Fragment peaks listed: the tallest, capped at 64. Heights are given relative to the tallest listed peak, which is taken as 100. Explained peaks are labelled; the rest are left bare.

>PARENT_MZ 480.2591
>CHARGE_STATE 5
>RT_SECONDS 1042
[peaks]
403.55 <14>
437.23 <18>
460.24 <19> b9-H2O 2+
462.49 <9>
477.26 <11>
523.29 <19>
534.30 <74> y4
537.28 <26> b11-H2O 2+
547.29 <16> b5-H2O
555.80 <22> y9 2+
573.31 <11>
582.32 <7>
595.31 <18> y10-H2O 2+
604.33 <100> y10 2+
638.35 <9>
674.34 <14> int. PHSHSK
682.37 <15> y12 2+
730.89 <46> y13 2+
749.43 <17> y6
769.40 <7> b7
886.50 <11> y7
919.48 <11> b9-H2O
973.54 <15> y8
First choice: EAVKHFGPAPGVPHSHSKPYVR
Match confidence: good, 90%
Alternative assignments: nothing close
PTMs: none
Chemical formula: C110H165N33O28
Mass error: +3.7 ppm
Cleavages seen: 9 of 21
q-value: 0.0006
Observed mass: 2396.259 Da

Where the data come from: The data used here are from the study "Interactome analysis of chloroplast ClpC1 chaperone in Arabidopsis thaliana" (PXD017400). The origin of the sample is Arabidopsis thaliana. Proteins were subjected to digestion with trypsin. Which instrument? Q Exactive.